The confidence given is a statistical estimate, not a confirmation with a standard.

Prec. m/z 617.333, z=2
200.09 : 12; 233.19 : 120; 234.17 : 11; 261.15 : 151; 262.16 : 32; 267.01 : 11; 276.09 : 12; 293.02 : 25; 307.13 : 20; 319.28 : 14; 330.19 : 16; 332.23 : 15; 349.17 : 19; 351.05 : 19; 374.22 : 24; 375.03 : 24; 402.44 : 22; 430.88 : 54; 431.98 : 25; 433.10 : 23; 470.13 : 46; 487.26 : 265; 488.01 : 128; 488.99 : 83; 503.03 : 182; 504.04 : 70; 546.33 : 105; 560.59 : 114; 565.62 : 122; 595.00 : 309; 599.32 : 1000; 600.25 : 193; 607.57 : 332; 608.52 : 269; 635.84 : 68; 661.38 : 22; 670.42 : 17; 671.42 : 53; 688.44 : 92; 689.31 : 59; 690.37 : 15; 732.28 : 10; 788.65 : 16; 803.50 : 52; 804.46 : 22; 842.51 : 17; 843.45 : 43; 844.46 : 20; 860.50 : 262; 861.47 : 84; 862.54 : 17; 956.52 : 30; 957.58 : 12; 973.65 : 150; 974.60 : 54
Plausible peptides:
  LFIGDQNNK(cam)K (moderate)
Matched peaks:
- a2, 233.19
- b2, 261.15
- b3, 374.22
- y6++, 402.44
- y7++, 430.88
- y8++, 487.26
- b5, 546.33
- y4, 560.59
- y5-NH3, 671.42
- y5, 688.44
- y6, 803.50
- y6 M+1, 804.46
- y7-NH3, 843.45
- y7-NH3 M+1, 844.46
- y7, 860.50
- y7 M+1, 861.47
- y8-NH3, 956.52
- y8-NH3 M+1, 957.58
- y8, 973.65
- y8 M+1, 974.60

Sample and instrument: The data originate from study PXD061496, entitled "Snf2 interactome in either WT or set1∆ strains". The origin of the sample is Saccharomyces cerevisiae. Recorded for this sample: material: Snf2-GFP affinity purification; extract: GFP nanobody pull-down, in-gel trypsin digest. The protease here was trypsin. Instrument | Orbitrap Fusion. MS2 resolution: low (0.5 m/z tolerance).